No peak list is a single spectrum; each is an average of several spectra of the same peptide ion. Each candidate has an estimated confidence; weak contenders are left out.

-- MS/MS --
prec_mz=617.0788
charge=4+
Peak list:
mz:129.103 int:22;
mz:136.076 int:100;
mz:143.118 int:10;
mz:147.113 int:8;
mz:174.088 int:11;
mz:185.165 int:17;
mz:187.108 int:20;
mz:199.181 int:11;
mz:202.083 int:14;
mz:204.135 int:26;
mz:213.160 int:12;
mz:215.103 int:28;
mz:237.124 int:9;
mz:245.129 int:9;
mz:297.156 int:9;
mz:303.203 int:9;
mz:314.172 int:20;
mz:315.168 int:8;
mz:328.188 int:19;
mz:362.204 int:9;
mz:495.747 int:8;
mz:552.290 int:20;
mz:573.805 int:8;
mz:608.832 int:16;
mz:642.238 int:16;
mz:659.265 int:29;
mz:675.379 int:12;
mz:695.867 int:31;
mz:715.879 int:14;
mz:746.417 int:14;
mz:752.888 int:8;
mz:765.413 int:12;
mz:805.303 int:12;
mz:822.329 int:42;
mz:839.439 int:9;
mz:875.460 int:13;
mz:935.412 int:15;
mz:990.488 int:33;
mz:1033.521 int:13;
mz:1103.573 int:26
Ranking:
- NSIGIVTYLNPFIGHHNGDIVGK (prob. 0.90)
Mods: none
Formula: C112H173N31O32
Theoretical neutral mass: 2464.2863 Da
Share of listed intensity explained: 46%
Cleavages seen: 10 of 22
Residues whose order the peaks leave open: N1-S2, G4-L9, P11-F12, G14-H15, H16-I20
Ion assignments: y1-H2O (129.103); imm. Y (136.076); y1 (147.113); a2 (174.088); y2-NH3 (187.108); b2 (202.083); y2 (204.135); b3-H2O (297.156); y3 (303.203); b3 (315.168); DIV internal (328.188); PFIGH internal (552.290); y11 2+ (573.805); y13 2+ (695.867); y14 2+ (752.888); y8 (839.439); y10 (1033.521)

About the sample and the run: Taxon: Escherichia coli. MS/MS fragmentation: HCD.